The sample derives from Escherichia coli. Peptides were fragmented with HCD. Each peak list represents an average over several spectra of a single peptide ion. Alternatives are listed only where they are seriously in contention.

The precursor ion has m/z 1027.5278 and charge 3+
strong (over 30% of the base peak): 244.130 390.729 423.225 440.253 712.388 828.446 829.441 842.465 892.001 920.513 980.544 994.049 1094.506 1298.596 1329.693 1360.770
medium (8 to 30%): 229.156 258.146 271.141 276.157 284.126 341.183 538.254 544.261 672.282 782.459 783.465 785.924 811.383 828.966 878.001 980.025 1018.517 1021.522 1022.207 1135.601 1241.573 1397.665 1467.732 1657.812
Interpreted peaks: 276.16 y2, 423.23 y3, 538.25 y4, 811.38 y7, 1094.51 y10, 1241.57 y11, 1298.60 y12, 1397.67 y13, 1657.81 y15, 390.73 b7++, 712.39 b13++, 785.92 b14++, 842.47 b15++, 892.00 b16++, 920.51 b17++, 994.05 b18++, 1135.60 b21++, 1329.69 b25++, 1467.73 b27++, 258.15 y2-H2O, 1021.52 prec-H2O+++, 284.13 internal PGE
What it could be: {"LRAARPDIQISSDFIVGFPGETTADFEK": "probable, 90%"}
Modified residues: none
Formula: C138H214N36O44
Stretches of unproven order: L1-D7, I8-D13, P19-E21, T22-A24